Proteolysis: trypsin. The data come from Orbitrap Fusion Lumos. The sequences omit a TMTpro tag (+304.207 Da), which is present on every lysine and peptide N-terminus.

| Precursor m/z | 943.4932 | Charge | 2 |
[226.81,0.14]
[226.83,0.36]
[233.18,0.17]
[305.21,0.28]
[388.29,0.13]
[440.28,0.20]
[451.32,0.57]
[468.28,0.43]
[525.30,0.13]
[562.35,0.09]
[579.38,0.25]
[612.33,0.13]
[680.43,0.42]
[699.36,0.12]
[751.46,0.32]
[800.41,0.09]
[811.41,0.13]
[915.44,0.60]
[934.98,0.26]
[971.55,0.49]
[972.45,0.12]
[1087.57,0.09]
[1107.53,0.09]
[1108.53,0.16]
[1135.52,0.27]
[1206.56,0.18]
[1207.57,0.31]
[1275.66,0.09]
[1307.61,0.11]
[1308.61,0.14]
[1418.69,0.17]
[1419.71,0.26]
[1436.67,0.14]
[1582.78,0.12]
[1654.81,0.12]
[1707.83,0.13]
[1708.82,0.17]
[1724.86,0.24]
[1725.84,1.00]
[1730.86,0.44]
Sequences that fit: {"YGSSTDGYATQK": "confident, 99%"}
Precursor mass error: +0.2 ppm | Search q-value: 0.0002 | Neutral mass: 1884.972 Da | Residues whose order the peaks leave open: none
Peaks accounted for: 305.21 [whole tag]; 440.28 [a1]; 451.32 [y1]; 468.28 [b1]; 525.30 [b2]; 562.35 [y2-NH3]; 579.38 [y2]; 612.33 [b3]; 680.43 [y3]; 699.36 [b4]; 751.46 [y4]; 800.41 [b5]; 915.44 [b6]; 934.98 [prec-NH3++]; 971.55 [y6]; 972.45 [b7]; 1107.53 [a8]; 1135.52 [b8]; 1206.56 [b9]; 1307.61 [b10]; 1308.61 [b10 iso1]